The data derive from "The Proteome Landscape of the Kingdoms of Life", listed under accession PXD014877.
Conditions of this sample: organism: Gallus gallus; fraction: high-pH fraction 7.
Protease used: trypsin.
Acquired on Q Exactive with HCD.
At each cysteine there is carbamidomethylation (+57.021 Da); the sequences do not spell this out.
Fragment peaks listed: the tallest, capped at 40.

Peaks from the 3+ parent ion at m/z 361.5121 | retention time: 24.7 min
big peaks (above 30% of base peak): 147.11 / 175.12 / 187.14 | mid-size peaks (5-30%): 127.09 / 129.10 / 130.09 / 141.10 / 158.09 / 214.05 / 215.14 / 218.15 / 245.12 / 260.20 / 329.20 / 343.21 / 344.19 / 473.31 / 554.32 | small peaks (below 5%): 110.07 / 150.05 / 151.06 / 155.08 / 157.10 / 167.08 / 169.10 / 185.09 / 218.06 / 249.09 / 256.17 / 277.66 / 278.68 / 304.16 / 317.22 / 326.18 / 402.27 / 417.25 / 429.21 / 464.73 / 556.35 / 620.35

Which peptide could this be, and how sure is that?
* GPASSEHLER: 0.99

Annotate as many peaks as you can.
y1 175.12, a2 127.09, y1-NH3 158.09, y7++ 429.21, y8++ 464.73, y3 417.25, y4++ 277.66, immonium H 110.07, b2 155.08, y2 304.16